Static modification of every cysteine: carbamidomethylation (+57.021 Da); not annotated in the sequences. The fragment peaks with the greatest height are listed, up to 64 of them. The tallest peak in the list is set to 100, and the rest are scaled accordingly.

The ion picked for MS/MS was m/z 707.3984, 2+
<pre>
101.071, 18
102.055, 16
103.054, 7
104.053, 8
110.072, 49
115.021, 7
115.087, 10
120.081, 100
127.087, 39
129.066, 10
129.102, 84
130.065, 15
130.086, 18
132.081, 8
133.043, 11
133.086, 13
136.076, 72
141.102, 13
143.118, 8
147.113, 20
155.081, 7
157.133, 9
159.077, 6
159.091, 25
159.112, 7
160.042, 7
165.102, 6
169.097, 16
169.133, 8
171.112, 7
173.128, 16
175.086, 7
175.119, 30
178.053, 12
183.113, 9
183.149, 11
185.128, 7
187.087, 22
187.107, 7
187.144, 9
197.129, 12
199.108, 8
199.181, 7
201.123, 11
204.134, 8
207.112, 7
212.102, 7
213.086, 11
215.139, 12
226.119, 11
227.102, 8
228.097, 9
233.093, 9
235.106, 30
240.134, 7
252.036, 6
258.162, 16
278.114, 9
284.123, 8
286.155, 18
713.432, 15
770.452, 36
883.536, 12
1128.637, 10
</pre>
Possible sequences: {"VWSSALGPSQLLR": "fairly high"}
Molecular formula: C64H104N18O18; Error: +3.3 ppm; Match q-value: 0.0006; Neutral mass: 1412.782 Da
Annotation:
m/z 101.071: immonium Q
m/z 159.091: immonium W
m/z 175.119: y1
m/z 258.162: a2
m/z 286.155: b2
m/z 713.432: y6
m/z 770.452: y7
m/z 883.536: y8
m/z 1128.637: y11

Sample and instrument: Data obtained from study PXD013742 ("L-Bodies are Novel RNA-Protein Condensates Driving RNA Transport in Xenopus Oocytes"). The analysed material came from Xenopus laevis. Recorded for this sample: material: oocyte lysate, cross-linked, size-exclusion void-volume fractions; time: stage II oocyte. Proteins were proteolysed with trypsin. These spectra were measured on Q Exactive.